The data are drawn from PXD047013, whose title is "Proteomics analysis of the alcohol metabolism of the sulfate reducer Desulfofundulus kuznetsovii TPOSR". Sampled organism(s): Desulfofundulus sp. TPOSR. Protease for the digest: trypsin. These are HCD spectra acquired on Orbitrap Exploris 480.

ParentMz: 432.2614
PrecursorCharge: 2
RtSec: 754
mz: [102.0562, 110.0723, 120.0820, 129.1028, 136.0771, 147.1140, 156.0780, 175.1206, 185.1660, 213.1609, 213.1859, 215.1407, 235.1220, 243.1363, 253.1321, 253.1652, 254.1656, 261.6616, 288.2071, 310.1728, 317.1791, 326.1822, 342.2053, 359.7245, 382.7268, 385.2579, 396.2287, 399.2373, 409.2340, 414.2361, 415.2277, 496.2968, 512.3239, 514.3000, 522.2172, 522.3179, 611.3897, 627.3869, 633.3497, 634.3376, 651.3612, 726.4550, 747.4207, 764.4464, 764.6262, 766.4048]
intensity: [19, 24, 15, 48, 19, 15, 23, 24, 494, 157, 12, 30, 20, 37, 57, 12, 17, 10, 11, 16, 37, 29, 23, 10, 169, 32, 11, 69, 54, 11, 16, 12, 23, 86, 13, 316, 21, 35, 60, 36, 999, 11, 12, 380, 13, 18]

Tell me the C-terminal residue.
Histidine, i.e. H.

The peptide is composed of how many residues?
7 amino acid residues.

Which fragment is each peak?
156.0780 is y1, 253.1321 is y2, 409.2340 is y3, 522.3179 is y4, 261.6616 is y4^2, 651.3612 is y5, 326.1822 is y5^2, 764.4464 is y6, 382.7268 is y6^2, 213.1609 is b2, 342.2053 is b3, 611.3897 is b5, 235.1220 is y2-H2O, 633.3497 is y5-H2O, 634.3376 is y5-NH3, 317.1791 is y5-H2O^2, 747.4207 is y6-NH3, 185.1660 is a2, 215.1407 is internal LE-CO, 243.1363 is internal LE, 399.2373 is internal EIR, 512.3239 is internal LEIR, 102.0562 is Imm-E, 110.0723 is Imm-H

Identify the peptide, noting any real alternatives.
VLEIRPH
Probability: 99%